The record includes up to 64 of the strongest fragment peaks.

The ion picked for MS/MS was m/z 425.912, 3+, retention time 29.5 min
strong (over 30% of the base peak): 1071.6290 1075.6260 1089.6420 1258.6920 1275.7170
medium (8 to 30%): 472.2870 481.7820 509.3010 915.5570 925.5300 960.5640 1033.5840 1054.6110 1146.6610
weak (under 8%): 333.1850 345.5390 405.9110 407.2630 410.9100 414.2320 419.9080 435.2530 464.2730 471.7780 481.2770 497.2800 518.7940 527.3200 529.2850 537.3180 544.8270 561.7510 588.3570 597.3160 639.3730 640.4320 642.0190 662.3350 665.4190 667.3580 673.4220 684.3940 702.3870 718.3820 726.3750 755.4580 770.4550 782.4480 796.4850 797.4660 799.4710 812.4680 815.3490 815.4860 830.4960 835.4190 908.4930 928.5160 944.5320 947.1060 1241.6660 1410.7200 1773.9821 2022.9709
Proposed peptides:
  ELFRRLQKW	0.99
Chemical formula: C60H94N18O13 | Calculated mass: 1274.7248 Da | Cleavages seen: 6 of 8 | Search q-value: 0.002 | Protein: Protein O-GlcNAcase (OGA, O60502) | Position in protein: 80-88 | Organism: Homo sapiens | Neutral mass: 1274.714 Da
Ion assignments:
333.1850  y2
1033.5840  y7
1146.6610  y8
702.3870  b5
815.4860  b6
1071.6290  b8
435.2530  y6-NH3^2
684.3940  b5-H2O
797.4660  b6-H2O
925.5300  b7-H2O
1054.6110  b8-NH3
527.3200  b8-H2O^2
419.9080  p-H2O^3
1275.7170  p

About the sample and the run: Material from Homo sapiens was analysed. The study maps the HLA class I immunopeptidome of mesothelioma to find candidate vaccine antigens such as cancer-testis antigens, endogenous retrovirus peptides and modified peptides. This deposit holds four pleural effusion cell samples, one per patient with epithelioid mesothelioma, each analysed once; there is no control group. Conditions of this sample: material: pleural effusion cells; clinical group: epithelioid malignant pleural mesothelioma; extract: HLA class I peptides (W6/32 immunoprecipitation). These peptides were analyzed without prior protease digestion. Run on Bruker Daltonics timsTOF series.